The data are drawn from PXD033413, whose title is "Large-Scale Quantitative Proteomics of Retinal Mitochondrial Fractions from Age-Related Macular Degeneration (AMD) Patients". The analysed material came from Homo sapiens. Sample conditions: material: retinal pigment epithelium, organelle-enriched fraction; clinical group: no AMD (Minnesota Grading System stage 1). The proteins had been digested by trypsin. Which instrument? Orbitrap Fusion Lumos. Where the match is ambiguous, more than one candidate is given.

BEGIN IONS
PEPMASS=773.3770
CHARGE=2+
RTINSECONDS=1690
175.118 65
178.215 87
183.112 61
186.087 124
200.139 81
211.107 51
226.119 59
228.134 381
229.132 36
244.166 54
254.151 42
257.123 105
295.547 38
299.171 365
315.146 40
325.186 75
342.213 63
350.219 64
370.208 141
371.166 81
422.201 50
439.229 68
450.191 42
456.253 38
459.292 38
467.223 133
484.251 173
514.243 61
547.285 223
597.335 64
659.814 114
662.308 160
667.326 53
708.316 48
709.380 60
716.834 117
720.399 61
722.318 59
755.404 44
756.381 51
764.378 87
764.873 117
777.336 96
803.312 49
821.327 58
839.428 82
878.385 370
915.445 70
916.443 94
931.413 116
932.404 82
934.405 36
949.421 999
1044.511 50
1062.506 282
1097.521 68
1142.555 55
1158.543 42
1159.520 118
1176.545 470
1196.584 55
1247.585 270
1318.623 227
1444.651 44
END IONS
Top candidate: INAANIATDDERDK, almost certain, 99%
PTMs: none | Explained intensity: 74% | Cleavages seen: 10 of 13 | Protein match: Sodium/potassium-transporting ATPase subunit beta-2 (ATP1B2, P14415) | Location: 263-276
Marked peaks:
ion	m/z
y_8	949.421
y_10	1176.545
b_2	228.134
y_7	878.385
b_3	299.171
y_9	1062.506
y_11	1247.585
y_12	1318.623
y_4	547.285
b_5	484.251
y_5	662.308
b_4	370.208
b_5-NH3	467.223
internal NA	186.087
y_10-NH3	1159.520
y_13++	716.834
parent-H2O++ isotope	764.873
y_8-H2O	931.413
y_12++	659.814
internal NAA	257.123
y_6	777.336
parent-H2O++	764.378
a_2	200.139
internal NAAN	371.166
b_6	597.335
a_4	342.213
b_2-NH3	211.107
y_13-NH3++	708.316
y_10-H2O	1158.543
a_5	456.253